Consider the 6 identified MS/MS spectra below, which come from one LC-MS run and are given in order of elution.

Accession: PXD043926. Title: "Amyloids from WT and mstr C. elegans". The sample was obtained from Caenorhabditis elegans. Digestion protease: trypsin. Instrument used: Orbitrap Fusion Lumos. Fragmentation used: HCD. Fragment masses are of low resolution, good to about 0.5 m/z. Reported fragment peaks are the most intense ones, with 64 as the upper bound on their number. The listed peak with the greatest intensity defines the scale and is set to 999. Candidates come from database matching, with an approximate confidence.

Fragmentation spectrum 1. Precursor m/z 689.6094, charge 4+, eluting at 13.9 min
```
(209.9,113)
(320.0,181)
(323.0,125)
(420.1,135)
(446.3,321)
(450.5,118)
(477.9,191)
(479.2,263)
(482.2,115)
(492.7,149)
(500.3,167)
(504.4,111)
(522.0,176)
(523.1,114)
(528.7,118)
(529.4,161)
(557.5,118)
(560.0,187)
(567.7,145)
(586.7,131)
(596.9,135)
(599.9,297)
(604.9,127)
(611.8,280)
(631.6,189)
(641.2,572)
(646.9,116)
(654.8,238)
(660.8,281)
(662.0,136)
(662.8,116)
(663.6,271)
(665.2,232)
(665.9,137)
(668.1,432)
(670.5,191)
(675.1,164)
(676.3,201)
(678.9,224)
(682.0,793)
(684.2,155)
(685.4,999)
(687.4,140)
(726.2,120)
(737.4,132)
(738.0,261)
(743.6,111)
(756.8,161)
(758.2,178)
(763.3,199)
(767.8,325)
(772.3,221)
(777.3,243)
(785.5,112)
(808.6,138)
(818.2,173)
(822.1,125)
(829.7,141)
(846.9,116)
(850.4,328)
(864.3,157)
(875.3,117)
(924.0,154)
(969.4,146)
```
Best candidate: SAREAEKHFGPAPGVPHSHTKPYVR
Confidence: very likely
Could also be: none
Formula: C123H187N39O34 | Bonds covered: 7 of 24
Ion assignments: {"b10++": 557.5, "b12++": 641.2, "precursor-H2O++++": 685.4, "y13++": 738.0, "y6": 763.3, "b15++": 767.8, "b7": 772.3, "y15++": 822.1, "y16++": 850.4, "y17++": 924.0}

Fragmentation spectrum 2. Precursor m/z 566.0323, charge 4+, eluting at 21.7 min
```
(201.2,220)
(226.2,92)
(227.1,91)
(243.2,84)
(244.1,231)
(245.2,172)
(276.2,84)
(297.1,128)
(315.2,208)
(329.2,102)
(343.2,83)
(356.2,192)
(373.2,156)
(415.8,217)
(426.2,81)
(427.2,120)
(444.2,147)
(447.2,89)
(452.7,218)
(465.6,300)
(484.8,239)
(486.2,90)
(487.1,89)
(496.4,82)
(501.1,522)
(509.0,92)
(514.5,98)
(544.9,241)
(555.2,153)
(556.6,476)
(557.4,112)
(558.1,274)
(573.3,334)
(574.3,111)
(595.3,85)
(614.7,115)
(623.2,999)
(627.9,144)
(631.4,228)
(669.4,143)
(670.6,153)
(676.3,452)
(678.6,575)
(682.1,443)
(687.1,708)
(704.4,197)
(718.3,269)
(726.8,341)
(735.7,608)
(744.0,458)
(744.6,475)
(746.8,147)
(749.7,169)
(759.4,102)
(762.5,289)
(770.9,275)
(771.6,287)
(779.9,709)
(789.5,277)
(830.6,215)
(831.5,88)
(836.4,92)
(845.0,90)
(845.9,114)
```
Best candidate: SLQDEMANQDEAVAKLNKEK
Confidence: near certain
Could also be: none
Formula: C93H157N27O36S | Bonds covered: 12 of 19
Ion assignments: {"b2": 201.2, "y2": 276.2, "b3": 329.2, "y11+++ or y7++": 415.8, "b4-H2O": 426.2, "b4": 444.2, "y9++": 501.1, "b5-H2O": 555.2, "b5": 573.3, "b5 M+1": 574.3, "y11++": 623.2, "y5 or b11++": 631.4, "y12++": 687.1, "b6": 704.4, "y13++": 744.0, "y6": 759.4, "y14++": 779.9, "y7": 830.6, "y7 M+1": 831.5, "y15++": 845.0}

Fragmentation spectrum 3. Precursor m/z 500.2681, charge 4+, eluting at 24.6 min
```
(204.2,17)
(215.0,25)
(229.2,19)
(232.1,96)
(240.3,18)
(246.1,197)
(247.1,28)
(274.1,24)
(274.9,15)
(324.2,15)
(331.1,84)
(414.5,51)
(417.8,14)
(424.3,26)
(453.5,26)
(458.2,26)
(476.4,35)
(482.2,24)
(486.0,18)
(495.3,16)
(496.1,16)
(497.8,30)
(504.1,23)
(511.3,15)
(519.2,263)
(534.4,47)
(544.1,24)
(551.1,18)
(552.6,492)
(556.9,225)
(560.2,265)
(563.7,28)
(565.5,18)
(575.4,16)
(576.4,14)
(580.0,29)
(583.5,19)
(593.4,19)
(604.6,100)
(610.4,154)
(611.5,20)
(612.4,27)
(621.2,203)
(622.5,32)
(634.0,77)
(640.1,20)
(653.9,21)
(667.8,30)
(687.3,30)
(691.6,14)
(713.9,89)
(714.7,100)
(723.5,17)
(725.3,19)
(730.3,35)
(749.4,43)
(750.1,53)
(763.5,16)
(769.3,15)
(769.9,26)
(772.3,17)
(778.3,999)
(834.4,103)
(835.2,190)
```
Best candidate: VAC(+57.02)IGAWHPSRVAFTVAR
Confidence: near certain
Could also be: none
Formula: C90H140N28O22S | Bonds covered: 8 of 17
Ion assignments: {"y2": 246.1, "b3": 331.1, "y14+++": 519.2, "y10++": 552.6, "y15+++": 556.9, "y11++": 621.2, "b12++": 667.8, "y12++": 713.9, "y13++": 749.4, "y14++": 778.3, "y15++": 834.4}

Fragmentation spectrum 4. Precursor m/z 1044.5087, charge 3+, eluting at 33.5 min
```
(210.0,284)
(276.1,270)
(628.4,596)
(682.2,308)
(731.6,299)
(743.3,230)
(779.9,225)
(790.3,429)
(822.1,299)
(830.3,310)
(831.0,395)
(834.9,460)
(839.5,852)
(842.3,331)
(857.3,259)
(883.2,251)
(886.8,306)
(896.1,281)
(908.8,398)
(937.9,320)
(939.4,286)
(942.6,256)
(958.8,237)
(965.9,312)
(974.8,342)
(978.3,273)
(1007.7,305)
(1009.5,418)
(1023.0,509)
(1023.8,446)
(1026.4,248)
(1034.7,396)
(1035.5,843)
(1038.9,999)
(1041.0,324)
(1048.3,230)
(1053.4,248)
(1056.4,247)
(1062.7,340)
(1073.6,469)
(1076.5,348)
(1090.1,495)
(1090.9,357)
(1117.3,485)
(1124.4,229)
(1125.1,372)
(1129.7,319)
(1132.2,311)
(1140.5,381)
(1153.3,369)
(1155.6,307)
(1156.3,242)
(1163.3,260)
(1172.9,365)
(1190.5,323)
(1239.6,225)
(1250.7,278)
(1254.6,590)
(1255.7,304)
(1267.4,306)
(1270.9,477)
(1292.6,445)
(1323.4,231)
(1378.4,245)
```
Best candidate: C(+57.02)DIDIRKDLYANTVLSGGTTM(+15.99)YPGIADR
Confidence: very likely
Could also be: none
Formula: C133H215N37O46S2 | Bonds covered: 8 of 27
Ion assignments: {"b2": 276.1, "y6": 628.4, "b14++": 839.5, "b15++": 896.1, "b16++": 939.4, "precursor-H2O+++": 1038.9, "b9": 1129.7, "y10": 1140.5, "y12": 1254.6, "y12 M+1": 1255.7, "b10": 1292.6}

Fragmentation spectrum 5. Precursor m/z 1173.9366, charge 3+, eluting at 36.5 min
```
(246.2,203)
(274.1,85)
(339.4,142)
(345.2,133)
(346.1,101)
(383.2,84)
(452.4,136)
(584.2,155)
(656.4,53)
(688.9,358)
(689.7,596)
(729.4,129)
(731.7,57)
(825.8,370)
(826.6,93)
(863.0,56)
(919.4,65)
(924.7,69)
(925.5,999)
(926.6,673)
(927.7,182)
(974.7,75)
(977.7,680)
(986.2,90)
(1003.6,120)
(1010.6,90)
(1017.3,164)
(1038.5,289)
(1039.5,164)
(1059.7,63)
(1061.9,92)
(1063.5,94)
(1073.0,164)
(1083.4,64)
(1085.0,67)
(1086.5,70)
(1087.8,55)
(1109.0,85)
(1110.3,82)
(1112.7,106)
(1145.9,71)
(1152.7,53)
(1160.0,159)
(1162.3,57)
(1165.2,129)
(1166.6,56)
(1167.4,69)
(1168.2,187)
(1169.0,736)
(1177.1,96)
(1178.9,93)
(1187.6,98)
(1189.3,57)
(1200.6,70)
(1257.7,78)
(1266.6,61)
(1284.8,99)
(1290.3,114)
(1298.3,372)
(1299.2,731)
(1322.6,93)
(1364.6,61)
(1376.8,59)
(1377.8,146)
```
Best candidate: C(+57.02)IAMDGTEGLVRGQPVADTGDPIKIPVGPETLGR
Confidence: very likely
Could also be: none
Formula: C150H251N43O50S2 | Bonds covered: 11 of 33
Ion assignments: {"a2": 246.2, "b2": 274.1, "y3": 345.2, "y13++": 688.9, "y7": 729.4, "y16++": 825.8, "y27+++": 924.7, "y9": 925.5, "y9 M+1": 926.6, "y10": 1038.5, "y10 M+1": 1039.5, "b21-H2O++": 1063.5, "b21++": 1073.0, "y22++": 1109.0, "y11": 1166.6, "precursor-H2O+++": 1168.2, "b23-H2O++ or b23-NH3++": 1169.0, "y23++": 1187.6, "b25++": 1298.3, "y13": 1376.8}

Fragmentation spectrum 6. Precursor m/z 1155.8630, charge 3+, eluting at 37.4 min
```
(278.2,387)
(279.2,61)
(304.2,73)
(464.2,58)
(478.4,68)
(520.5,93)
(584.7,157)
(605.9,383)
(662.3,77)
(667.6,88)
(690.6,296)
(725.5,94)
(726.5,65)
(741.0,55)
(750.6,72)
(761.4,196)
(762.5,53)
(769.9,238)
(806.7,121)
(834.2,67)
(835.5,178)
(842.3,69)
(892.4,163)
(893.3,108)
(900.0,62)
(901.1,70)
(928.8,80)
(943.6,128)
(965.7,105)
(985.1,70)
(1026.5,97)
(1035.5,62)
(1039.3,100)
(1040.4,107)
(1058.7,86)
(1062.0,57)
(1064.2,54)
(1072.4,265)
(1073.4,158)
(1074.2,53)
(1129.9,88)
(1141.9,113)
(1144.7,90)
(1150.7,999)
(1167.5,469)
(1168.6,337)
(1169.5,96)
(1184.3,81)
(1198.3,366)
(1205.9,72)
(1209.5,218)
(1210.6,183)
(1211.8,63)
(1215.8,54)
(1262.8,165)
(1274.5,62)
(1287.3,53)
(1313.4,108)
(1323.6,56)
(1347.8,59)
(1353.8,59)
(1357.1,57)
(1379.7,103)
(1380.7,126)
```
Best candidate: FRC(+57.02)PEAMFQPSFLGMESAGIHETSYNSIMK
Confidence: near certain
Could also be: none
Formula: C152H229N39O46S4 | Bonds covered: 14 of 29
Ion assignments: {"y2": 278.2, "b2": 304.2, "b3": 464.2, "y4": 478.4, "b8++": 520.5, "b9++": 584.7, "y12++ or b5": 690.6, "b6": 761.4, "b6 M+1": 762.5, "b13++": 806.7, "y15++": 834.2, "y7": 842.3, "b7": 892.4, "b7 M+1": 893.3, "y8": 943.6, "b8": 1039.3, "y9 or b19++": 1072.4, "b9": 1167.5, "b9 M+1": 1168.6, "y10": 1209.5, "y10 M+1": 1210.6, "a11": 1323.6, "y12": 1379.7}